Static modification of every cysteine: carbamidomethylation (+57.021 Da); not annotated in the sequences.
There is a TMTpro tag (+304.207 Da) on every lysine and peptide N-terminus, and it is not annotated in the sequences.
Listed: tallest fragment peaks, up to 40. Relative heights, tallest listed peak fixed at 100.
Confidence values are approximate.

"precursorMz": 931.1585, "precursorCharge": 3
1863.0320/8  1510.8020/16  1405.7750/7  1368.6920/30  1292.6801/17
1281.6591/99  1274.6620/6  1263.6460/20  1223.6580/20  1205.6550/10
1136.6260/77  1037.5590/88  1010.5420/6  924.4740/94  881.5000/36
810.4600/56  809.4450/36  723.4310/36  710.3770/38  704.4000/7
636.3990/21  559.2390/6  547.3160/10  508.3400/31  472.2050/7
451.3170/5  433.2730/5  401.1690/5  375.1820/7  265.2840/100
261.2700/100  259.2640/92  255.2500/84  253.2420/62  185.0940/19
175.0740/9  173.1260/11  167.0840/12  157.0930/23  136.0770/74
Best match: QNYVDLVSSLSPSSEASSQGK
How sure: 0.99
Monoisotopic mass: 2790.4533 Da | Precursor mass error: +0.1 ppm | Cleavages seen: 17 of 20 | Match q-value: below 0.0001 | Precursor neutral mass: 2790.454 Da | Order not shown by the fragments: S9-L10, P12-S14
Marked peaks:
ion	m/z
y1	451.3170
y2	508.3400
y3	636.3990
y4	723.4310
y5	810.4600
y6	881.5000
y7	1010.5420
y10	1281.6591
y11	1368.6920
b1	433.2730
b2	547.3160
b3	710.3770
b4	809.4450
b5	924.4740
b6	1037.5590
b7	1136.6260
b8	1223.6580
b11	1510.8020
y10-H2O	1263.6460
b8-H2O	1205.6550
b9-H2O	1292.6801
b10-H2O	1405.7750
internal PSSE	401.1690
internal PSSEA	472.2050
internal PSSEAS	559.2390
imm(Y)	136.0770

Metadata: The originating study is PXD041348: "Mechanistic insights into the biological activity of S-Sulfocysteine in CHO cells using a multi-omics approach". The sample material stems from Cricetulus griseus. Conditions of this sample: run type: fraction series; strain: CHO-K1 GS; material: cells; extract: tryptic peptides, high pH reversed-phase fraction; fraction: fraction 3. Digestion protease: trypsin. Run on timsTOF Pro.